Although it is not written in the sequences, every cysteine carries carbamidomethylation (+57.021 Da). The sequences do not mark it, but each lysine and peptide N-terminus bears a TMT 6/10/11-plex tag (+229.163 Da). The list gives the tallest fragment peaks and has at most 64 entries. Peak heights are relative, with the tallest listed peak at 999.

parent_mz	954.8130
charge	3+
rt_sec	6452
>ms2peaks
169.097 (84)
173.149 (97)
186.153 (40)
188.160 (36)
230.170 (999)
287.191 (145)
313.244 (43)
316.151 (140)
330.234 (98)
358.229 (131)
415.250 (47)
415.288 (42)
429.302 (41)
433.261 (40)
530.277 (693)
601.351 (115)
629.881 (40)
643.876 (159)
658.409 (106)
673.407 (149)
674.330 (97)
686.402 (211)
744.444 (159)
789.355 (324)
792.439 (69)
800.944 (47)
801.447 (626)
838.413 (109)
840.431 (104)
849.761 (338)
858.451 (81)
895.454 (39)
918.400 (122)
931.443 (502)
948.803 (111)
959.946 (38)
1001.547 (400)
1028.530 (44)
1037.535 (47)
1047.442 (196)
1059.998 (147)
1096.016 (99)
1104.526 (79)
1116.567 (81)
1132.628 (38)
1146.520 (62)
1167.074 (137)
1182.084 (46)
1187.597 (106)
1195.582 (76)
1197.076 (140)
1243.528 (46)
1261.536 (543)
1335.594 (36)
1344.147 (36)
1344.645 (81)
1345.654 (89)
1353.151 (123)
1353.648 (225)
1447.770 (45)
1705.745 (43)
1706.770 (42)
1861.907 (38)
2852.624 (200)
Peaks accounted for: 316.151 [y3 +PAE], 673.407 [y4 +K], 744.444 [y5 +A], 1001.547 [y8 +GAE], 1116.567 [y9 +D], 801.447 [y12++ +GKA], 1037.535 [y16++], 1167.074 [y19++ +GSD], 287.191 [b1 +G], 358.229 [b2 +A], 415.250 [b3 +G], 530.277 [b4 +D], 674.330 [b6 +GS], 789.355 [b7 +D], 918.400 [b8 +E], 1047.442 [b9 +E], 1146.520 [b10 +V], 1261.536 [b11 +D], 838.413 [b13++ +GK], 931.443 [b15++ +AD], 959.946 [b16++ +G], 1059.998 [b18++ +AE], 792.439 [y12-H2O++], 1028.530 [y16-H2O++], 1243.528 [b11-H2O], 330.234 [a2], 948.803 [prec-H2O+++], 169.097 [internal PA], 415.288 [internal GK], 429.302 [internal KA], 601.351 [internal DGKA], 230.170 [whole tag]
First choice: GAGDGSDEEVDGKADGAEAKPAE - confident, 99%
Chemical formula: C110[13C]12H195N28[15N]3O47; Calculated mass: 2861.4135 Da; Backbone bonds with an ion: 17 of 22; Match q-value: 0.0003; Species: Homo sapiens

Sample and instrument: Sample from Homo sapiens. Recorded for this sample: material: lung tissue; clinical group: never-smoker lung adenocarcinoma without EGFR or ALK alteration; extract: tryptic peptides, high-pH reversed-phase fraction, global proteome; fraction: 22. Digestion enzyme: trypsin. MS2 spectra: HCD, acquired on Q Exactive.